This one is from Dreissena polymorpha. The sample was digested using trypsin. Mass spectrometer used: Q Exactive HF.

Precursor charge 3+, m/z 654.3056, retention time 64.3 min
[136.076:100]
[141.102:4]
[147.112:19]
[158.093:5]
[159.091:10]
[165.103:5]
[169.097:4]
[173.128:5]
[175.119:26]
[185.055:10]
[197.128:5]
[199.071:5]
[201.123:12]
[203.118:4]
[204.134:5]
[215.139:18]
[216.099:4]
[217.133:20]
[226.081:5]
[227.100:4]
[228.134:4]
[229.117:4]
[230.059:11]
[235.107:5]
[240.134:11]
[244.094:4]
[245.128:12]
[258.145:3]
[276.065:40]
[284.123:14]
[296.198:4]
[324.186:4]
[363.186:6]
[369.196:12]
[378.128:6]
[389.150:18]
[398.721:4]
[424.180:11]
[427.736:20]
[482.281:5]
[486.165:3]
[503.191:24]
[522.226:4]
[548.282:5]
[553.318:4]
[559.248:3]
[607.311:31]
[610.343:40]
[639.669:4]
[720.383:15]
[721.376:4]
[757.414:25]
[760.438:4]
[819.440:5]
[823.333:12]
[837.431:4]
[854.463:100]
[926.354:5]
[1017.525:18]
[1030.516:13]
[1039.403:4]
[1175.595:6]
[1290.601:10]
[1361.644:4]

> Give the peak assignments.
ion	m/z
y1	175.119
y3	369.196
y4	482.281
y5	553.318
y6	610.343
y7	757.414
y8	854.463
y8 2+	427.736
y9	1017.525
y11	1175.595
y13	1361.644
b2	276.065
b3	389.150
b4	503.191
y1-NH3	158.093
y8-NH3	837.431
b4-NH3	486.165
b9-H2O	926.354
int PA-CO	141.102
int PA	169.097
int DL-CO	201.123
int PF-CO	217.133
int LN	228.134
int DL	229.117
int ADG	244.094
int PF	245.128
int PAD	284.123
imm. Y	136.076

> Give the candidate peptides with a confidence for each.
C[Carbamidomethyl]DLNPADGTYPFGALGHR
Chance of being right: 99%

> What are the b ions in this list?
b2, b3 and b4.